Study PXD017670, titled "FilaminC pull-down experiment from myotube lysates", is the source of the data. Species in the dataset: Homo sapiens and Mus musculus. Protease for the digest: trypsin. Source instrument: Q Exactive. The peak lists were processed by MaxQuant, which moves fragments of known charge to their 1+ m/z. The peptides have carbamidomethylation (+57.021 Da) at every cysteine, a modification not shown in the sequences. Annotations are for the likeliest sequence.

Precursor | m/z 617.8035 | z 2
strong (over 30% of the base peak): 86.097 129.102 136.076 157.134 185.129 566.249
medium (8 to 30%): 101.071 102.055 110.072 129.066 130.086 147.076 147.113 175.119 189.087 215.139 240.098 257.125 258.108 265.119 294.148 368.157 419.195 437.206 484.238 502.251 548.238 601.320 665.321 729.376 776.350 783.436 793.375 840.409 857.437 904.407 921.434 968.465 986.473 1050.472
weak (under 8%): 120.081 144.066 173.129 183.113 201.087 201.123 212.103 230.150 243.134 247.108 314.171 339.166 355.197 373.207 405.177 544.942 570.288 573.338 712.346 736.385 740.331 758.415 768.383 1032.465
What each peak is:
147.113,y1 +K
294.148,y2 +M(ox)
437.206,y3 +E(me)
566.249,y4 +E
665.321,y5 +V
793.375,y6 +Q
921.434,y7 +Q
1050.472,y8 +E
185.129,b2 +AL
314.171,b3 +E
570.288,b5 +QQ
129.102,y1-H2O
130.086,y1-NH3
230.150,y2-CH4SO
373.207,y3-CH4SO
419.195,y3-H2O
502.251,y4-CH4SO
548.238,y4-H2O
601.320,y5-CH4SO
729.376,y6-CH4SO
776.350,y6-NH3
857.437,y7-CH4SO
904.407,y7-NH3
986.473,y8-CH4SO
1032.465,y8-H2O
157.134,a2
215.139,internal LE-CO
240.098,internal EQ-H2O
243.134,internal LE
257.125,internal QQ
258.108,internal EQ
86.097,imm L/I
101.071,imm Q
102.055,imm E
Best match: ALEQQVEE(me)M(ox)K (confidence 0.85) or other (confidence 0.15)
PTMs: methylation on E8 and oxidation on M9
Calculated mass: 1233.5911 Da
Mass error: +1.1 ppm
Bonds covered: 8 of 9
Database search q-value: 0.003
Precursor neutral mass: 1233.592 Da
Stretches of unproven order: A1-L2